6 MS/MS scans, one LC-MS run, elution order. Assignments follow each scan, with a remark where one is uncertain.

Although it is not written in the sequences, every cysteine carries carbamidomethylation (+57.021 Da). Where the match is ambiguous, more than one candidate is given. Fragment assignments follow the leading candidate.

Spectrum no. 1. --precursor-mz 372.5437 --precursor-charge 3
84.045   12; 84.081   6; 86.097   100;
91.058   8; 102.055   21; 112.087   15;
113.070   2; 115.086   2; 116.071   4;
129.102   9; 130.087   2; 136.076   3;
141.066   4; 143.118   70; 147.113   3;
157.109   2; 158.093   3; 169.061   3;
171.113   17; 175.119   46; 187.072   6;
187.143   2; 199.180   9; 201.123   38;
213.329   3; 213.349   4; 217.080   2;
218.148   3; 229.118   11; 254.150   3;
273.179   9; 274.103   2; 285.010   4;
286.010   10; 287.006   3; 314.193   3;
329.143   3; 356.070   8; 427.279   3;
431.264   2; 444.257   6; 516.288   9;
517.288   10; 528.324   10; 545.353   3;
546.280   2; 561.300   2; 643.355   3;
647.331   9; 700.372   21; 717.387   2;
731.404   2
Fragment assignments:
mz,ion
175.119,y1
545.353,y4
273.179,y4++
444.257,y8++
229.118,b2
157.109,y1-H2O
158.093,y1-NH3
314.193,y2-NH3
427.279,y3-NH3
528.324,y4-NH3
643.355,y5-NH3
700.372,y6-NH3
201.123,a2
143.118,internal GI-CO
169.061,internal EG-H2O
171.113,internal GI
187.072,internal EG
217.080,internal DT
274.103,internal GDT
84.045,imm E-H2O
86.097,imm L/I
102.055,imm E
112.087,imm R-NH3
Match: VEGIGDTIRR
Estimated probability: 0.90
Precursor mass error: -0.2 ppm
Order not fixed by the main ion series: V1-E2, G3-D6, T7-R9

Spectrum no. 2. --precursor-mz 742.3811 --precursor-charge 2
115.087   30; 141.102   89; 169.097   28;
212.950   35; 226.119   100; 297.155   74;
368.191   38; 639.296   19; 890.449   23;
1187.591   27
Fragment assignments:
mz,ion
639.296,y5
1187.591,y11
169.097,b2
297.155,b3
368.191,b4
141.102,a2
226.119,internal PQ
Match: APQAAGVIHTDFEK
Estimated probability: 0.90
Precursor mass error: +0.6 ppm
Order not fixed by the main ion series: A1-P2, A5-H9, T10-K14

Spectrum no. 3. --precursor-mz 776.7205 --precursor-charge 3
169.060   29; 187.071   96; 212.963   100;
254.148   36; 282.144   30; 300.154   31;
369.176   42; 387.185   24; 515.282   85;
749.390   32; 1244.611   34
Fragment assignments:
mz,ion
515.282,y5
749.390,y7
187.071,b2
300.154,b3
169.060,b2-H2O
282.144,b3-H2O
369.176,internal PAEA
387.185,internal DGTI
Match: EGLADGTIDIVATDHAPHPAEAK
Estimated probability: 0.60

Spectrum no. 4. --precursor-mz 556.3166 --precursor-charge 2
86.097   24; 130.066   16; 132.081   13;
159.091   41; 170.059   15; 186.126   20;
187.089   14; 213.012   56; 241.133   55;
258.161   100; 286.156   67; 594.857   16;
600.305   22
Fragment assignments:
mz,ion
600.305,y7
286.156,b2
258.161,a2
86.097,imm L/I
159.091,imm W
Match: WVILGPNGAGK
Estimated probability: 0.60

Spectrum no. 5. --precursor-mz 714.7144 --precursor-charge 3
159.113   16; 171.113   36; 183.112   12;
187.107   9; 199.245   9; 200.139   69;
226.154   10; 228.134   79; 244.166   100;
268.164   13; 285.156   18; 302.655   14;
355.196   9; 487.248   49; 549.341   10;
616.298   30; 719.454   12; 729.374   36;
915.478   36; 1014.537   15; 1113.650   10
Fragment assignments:
mz,ion
244.166,y2
187.107,y3++
487.248,y5
616.298,y6
729.374,y7
915.478,y9
1014.537,y10
171.113,b2
228.134,b3
226.154,y2-H2O
355.196,y3-H2O
200.139,a3
Match: AVGIDLGTTNSVVSVLEGGEPK
Estimated probability: 0.90
Precursor mass error: -0.1 ppm
Order not fixed by the main ion series: A1-V2, I4-V12, S14-V15, P21-K22

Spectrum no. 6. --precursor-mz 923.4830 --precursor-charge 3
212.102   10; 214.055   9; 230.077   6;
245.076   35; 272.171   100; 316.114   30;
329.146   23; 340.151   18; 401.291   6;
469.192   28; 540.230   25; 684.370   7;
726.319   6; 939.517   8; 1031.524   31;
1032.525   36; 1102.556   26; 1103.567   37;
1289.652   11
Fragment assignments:
mz,ion
272.171,y2
684.370,y6
939.517,y9
230.077,b2
329.146,b3
Match: NDVLAANYPFATIEPNVGVVSLPDPR
Estimated probability: 0.60

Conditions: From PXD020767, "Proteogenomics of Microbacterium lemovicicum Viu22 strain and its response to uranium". Sample from Microbacterium sp. LEw-1055. The sample: strain: Viu22. Digest: trypsin. Tandem mass spectra were obtained on Q Exactive HF.